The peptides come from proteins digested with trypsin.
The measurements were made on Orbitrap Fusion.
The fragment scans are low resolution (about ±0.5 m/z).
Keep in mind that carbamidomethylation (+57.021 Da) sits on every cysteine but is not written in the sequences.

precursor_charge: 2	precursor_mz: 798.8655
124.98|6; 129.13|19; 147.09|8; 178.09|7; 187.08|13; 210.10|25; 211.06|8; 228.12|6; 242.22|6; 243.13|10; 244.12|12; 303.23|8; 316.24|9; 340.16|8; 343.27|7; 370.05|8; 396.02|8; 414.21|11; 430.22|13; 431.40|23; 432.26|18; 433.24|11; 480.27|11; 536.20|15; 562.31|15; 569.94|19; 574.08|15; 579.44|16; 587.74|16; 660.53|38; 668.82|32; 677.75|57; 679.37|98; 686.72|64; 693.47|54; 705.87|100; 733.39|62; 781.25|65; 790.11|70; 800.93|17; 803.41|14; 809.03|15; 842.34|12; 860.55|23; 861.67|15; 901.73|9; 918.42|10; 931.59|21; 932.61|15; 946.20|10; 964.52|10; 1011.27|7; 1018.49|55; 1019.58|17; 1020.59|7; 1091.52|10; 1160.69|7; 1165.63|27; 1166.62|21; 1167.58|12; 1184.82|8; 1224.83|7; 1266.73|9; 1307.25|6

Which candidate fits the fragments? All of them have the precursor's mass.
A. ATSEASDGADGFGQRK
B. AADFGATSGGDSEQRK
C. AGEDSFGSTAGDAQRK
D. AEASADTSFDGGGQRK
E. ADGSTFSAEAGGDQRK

Chosen: E (ADGSTFSAEAGGDQRK).

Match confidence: very high, 99%
Peak annotations: {"129.13": "y1-18", "147.09": "y1", "187.08": "b2", "244.12": "b3", "414.21": "b5-18", "431.40": "y3", "432.26": "b5", "562.31": "b6-17", "579.44": "b6", "660.53": "y6", "677.75": "y13^2", "705.87": "y14^2", "790.11": "prec-18^2", "860.55": "y8", "861.67": "y8+i", "931.59": "y9", "932.61": "y9+i", "1018.49": "y10", "1019.58": "y10+i", "1165.63": "y11", "1166.62": "b13", "1167.58": "b13+i", "1266.73": "y12"}